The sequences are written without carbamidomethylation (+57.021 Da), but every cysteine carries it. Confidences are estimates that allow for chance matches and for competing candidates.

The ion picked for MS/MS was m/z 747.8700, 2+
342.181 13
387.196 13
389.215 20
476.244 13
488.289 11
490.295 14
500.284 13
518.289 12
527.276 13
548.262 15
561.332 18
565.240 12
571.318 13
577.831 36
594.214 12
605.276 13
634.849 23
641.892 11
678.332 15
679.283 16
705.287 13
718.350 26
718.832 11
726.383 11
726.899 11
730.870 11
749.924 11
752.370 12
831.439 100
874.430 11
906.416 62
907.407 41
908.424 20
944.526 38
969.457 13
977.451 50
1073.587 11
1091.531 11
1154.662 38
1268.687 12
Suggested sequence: SIFGLAPMLSDTDK (probable)
Mods: none | Chemical formula: C66H107N15O22S | Theoretical neutral mass: 1493.7436 Da | Share of listed intensity explained: 29% | Cleavages seen: 4 of 13 | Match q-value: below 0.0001 | Neutral mass: 1493.725 Da | Specificity: one end was not made by the enzyme
What each peak is:
342.181  int. PML
387.196  b4-H2O
389.215  int. FGLA
490.295  a5
500.284  b5-H2O
518.289  b5
565.240  y5
571.318  b6-H2O
678.332  y6
906.416  y8
977.451  y9

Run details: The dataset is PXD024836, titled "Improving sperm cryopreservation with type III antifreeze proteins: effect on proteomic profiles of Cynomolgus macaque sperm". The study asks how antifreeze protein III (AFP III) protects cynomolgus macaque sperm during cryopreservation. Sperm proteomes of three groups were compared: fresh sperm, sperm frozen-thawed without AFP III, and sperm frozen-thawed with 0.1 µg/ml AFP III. Sample details: organism: Macaca fascicularis; material: sperm. Proteolysis: trypsin. Instrument = timsTOF Pro.